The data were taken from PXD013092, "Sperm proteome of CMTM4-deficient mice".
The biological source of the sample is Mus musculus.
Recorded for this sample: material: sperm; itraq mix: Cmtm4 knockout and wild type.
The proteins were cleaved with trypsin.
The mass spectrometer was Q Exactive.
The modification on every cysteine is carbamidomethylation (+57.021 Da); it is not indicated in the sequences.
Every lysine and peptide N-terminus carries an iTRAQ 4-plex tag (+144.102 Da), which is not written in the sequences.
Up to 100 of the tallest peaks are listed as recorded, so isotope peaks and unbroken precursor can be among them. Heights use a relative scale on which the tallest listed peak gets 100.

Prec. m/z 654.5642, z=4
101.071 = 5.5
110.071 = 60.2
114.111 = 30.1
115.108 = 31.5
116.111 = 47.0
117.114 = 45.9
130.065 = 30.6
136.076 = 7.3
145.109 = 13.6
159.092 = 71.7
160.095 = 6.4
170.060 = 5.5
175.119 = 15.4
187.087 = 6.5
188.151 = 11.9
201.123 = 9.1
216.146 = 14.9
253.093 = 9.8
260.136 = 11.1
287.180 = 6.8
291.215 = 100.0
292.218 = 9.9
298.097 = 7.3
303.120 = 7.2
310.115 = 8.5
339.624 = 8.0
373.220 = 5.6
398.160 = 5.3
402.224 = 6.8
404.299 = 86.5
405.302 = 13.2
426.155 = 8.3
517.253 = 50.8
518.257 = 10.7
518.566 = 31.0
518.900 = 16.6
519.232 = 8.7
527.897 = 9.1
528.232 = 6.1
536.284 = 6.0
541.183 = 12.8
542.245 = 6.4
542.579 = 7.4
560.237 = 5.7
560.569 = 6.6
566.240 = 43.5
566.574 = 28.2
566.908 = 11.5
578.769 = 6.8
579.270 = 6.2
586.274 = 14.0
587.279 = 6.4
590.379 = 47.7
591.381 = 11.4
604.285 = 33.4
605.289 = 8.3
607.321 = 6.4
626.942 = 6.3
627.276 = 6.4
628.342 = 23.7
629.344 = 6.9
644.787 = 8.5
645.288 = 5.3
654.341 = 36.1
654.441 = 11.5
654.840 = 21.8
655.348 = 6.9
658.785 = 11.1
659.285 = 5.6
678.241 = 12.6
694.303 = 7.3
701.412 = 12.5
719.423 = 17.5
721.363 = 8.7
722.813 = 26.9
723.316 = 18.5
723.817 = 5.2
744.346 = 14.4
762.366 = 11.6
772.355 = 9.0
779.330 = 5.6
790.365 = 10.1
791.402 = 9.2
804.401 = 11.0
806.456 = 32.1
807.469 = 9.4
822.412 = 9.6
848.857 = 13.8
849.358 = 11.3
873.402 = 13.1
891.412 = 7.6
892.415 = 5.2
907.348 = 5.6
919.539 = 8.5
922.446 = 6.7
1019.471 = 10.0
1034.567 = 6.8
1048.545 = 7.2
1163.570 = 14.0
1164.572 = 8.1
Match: AWDSWTQHCAGHDLSEWLK (0.99)
Mods: only the fixed ones; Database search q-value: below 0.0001; Source protein: Sperm acrosome-associated protein 5 (Spaca5, A2AE20); Protein's organism: Mus musculus; Precursor neutral mass: 2614.228 Da; Order not shown by the fragments: none
Interpreted peaks: 291.22 -> y1, 404.30 -> y2, 590.38 -> y3, 719.42 -> y4, 806.46 -> y5, 919.54 -> y6, 1034.57 -> y7, 216.15 -> b1, 402.22 -> b2, 517.25 -> b3, 604.29 -> b4, 790.37 -> b5, 891.41 -> b6, 1019.47 -> b7, 578.77 -> b8++, 658.79 -> b9++, 694.30 -> b10++, 722.81 -> b11++, 527.90 -> b12+++, 848.86 -> b13++, 566.24 -> b13+++, 287.18 -> y3-NH3++, 701.41 -> y4-H2O, 586.27 -> b4-H2O, 772.36 -> b5-H2O, 873.40 -> b6-H2O, 188.15 -> a1, 762.37 -> a5, 201.12 -> internal-LS, 253.09 -> internal-HD, 298.10 -> internal-HC, 310.12 -> internal-GHD, 426.16 -> internal-QHC, 101.07 -> Imm-Q, 110.07 -> Imm-H, 159.09 -> Imm-W, 145.11 -> whole tag, 114.11 -> reporter ion, 115.11 -> reporter ion, 116.11 -> reporter ion, 117.11 -> reporter ion, 160.10 -> Imm-W M+1, 292.22 -> y1 M+1, 405.30 -> y2 M+1, 518.26 -> b3 M+1, 528.23 -> b12+++ M+1, 566.57 -> b13+++ M+1, 566.91 -> b13+++ M+2, 579.27 -> b8++ M+1, 587.28 -> b4-H2O M+1, 591.38 -> y3 M+1, 605.29 -> b4 M+1, 659.29 -> b9++ M+1, 723.32 -> b11++ M+1, 723.82 -> b11++ M+2, 849.36 -> b13++ M+1, 892.42 -> b6 M+1